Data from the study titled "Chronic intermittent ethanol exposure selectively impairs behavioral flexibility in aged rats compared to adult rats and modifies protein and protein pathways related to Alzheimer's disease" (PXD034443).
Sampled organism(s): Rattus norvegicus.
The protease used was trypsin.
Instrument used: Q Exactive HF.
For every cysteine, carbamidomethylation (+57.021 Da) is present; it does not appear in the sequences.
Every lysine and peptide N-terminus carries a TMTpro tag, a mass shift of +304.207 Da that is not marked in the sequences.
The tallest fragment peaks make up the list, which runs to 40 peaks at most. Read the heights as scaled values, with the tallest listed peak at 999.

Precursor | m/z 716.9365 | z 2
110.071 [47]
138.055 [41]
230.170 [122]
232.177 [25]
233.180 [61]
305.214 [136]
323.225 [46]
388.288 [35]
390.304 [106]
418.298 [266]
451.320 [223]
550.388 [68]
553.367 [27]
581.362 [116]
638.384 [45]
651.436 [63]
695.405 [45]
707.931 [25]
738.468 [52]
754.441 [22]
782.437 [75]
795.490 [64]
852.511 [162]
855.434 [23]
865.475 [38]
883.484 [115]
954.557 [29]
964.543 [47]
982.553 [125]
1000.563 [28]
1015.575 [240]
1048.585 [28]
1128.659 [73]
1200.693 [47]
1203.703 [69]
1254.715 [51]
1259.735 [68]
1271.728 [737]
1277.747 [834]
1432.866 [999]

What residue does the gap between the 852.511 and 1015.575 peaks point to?
The gap comes to 163.064. The residue that fits is tyrosine (Y), residue mass 163.063.

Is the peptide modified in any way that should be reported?
Negative.

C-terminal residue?
Lysine, i.e. K.

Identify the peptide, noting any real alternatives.
  LYGGSTVK [99%]

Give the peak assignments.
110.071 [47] none
138.055 [41] none
230.170 [122] none
232.177 [25] none
233.180 [61] none
305.214 [136] whole tag
323.225 [46] none
388.288 [35] none
390.304 [106] a1+
418.298 [266] b1+
451.320 [223] y1+
550.388 [68] y2+
553.367 [27] a2+
581.362 [116] b2+
638.384 [45] b3+
651.436 [63] y3+
695.405 [45] b4+
707.931 [25] parent-H2O++
738.468 [52] y4+
754.441 [22] a5+
782.437 [75] b5+
795.490 [64] y5+
852.511 [162] y6+
855.434 [23] none
865.475 [38] b6-H2O+
883.484 [115] b6+
954.557 [29] a7+
964.543 [47] b7-H2O+
982.553 [125] b7+
1000.563 [28] none
1015.575 [240] y7+
1048.585 [28] none
1128.659 [73] none
1200.693 [47] none
1203.703 [69] none
1254.715 [51] none
1259.735 [68] none
1271.728 [737] none
1277.747 [834] none
1432.866 [999] parent+